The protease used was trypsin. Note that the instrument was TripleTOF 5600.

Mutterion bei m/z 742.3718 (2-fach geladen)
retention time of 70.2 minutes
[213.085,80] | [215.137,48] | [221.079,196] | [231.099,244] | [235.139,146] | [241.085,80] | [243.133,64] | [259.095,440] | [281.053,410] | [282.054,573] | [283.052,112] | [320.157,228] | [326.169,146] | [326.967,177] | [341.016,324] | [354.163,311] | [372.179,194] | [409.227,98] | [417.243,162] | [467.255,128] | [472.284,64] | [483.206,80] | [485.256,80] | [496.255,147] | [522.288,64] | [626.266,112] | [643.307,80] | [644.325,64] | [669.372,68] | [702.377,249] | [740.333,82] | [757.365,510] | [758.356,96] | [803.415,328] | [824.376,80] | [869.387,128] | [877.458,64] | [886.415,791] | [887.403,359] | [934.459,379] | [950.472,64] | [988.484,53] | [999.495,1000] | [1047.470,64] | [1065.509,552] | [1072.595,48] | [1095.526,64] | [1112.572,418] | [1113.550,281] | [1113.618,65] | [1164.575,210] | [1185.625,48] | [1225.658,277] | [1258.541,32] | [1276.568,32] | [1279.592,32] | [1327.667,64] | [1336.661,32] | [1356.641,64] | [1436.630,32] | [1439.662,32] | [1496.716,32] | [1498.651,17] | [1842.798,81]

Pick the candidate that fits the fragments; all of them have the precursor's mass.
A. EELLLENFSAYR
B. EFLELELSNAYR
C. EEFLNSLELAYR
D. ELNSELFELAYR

The answer is A, EELLLENFSAYR. Matched fragment ions of the b and y series: 11 for A, 1 for B, 3 for C and 2 for D.

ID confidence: 99%
Peak labels:
| m/z | ion |
|---|---|
| 999.495 | y8+ |
| 886.415 | y7+ |
| 757.365 | y6+ |
| 259.095 | b2+ |
| 1112.572 | y9+ |
| 354.163 | b3-H2O+ |
| 1225.658 | y10+ |
| 231.099 | a2+ |
| 372.179 | b3+ |
| 496.255 | y4+ |
| 467.255 | b4-H2O+ |
| 869.387 | y7-NH3+ |
| 409.227 | y3+ |
| 740.333 | y6-NH3+ |
| 241.085 | b2-H2O+ |
| 485.256 | b4+ |
| 243.133 | internal EL |
| 1095.526 | y9-NH3+ |
| 988.484 | b8+ |